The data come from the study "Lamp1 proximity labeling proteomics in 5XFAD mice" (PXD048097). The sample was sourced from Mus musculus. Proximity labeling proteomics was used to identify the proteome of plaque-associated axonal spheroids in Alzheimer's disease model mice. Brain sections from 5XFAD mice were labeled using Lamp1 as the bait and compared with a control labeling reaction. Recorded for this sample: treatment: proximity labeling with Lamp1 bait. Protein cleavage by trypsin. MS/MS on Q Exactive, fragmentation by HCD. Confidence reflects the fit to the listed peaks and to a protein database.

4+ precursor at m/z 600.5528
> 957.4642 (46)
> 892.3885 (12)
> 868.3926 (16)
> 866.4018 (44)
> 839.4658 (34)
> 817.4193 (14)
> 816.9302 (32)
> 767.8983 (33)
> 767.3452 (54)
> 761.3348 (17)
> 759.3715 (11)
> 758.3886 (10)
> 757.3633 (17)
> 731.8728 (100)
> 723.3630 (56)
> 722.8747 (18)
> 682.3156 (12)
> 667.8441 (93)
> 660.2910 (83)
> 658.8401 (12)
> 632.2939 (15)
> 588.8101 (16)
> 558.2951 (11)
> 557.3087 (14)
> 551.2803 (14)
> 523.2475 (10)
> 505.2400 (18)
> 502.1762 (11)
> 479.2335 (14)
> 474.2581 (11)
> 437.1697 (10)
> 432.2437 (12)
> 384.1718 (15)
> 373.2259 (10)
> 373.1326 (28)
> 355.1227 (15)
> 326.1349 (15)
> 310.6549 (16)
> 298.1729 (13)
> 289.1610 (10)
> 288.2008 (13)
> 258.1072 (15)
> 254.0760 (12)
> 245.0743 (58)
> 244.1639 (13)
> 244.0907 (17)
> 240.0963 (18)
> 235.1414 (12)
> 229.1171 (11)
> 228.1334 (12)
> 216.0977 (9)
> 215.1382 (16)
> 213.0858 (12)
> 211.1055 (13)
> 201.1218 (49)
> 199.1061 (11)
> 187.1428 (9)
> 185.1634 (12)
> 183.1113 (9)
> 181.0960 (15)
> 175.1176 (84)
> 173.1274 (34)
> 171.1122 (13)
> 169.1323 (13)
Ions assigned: 175.1176 [y1 +R]; 474.2581 [y8^2+]; 588.8101 [y10^2+ +QT]; 667.8441 [y12^2+ +GT]; 731.8728 [y13^2+ +Q]; 816.9302 [y15^2+ +VA]; 523.2475 [b6]; 866.4018 [b9 +PM(+15.99)V]; 658.8401 [y12-H2O^2+]; 722.8747 [y13-H2O^2+]; 723.3630 [y13-NH3^2+]; 758.3886 [y14-H2O^2+]; 505.2400 [b6-H2O]
Candidate: SPGPPSPM(+15.99)VAQGTQTPHRPSTPR, probable
Mods: oxidation on M8
Molecular formula: C101H163N33O33S
Monoisotopic mass: 2398.1812 Da
Mass error: +0.4 ppm
Explained intensity: 34%
Bonds covered: 8 of 22
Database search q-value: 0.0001
From protein: Protein bassoon (Bsn, O88737)
Neutral mass: 2398.182 Da
Order not shown by the fragments: S1-S6, P7-M8, G12-T13, Q14-T15, P16-P22